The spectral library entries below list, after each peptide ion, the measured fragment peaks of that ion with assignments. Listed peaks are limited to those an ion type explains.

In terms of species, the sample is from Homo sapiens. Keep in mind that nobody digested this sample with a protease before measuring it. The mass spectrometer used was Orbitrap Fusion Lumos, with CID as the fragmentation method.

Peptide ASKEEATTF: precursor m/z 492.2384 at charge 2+
166.09	39	y1
267.13	55	y2
368.18	14	y3
400.69	36	b8-H2O++
409.70	12	b8++
439.22	18	y4
545.26	54	b5
616.29	65	b6
717.34	90	b7
800.38	41	b8-H2O
818.39	100	b8
825.39	16	y7
Est. probability: 0.99

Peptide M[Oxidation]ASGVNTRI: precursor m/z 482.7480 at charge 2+
155.08	15	b2-CH4SO
191.08	18	a2
219.08	59	b2
288.10	9	b3-H2O
288.20	8	y2
306.11	14	b3
364.71	8	y7-H2O++
389.25	10	y3
408.19	14	b8-H2O++
417.20	41	b8++
450.75	60	parent-CH4SO++
462.20	21	b5
503.29	51	y4
602.36	12	y5
659.38	91	y6
728.40	56	y7-H2O
746.42	100	y7
Est. probability: 0.99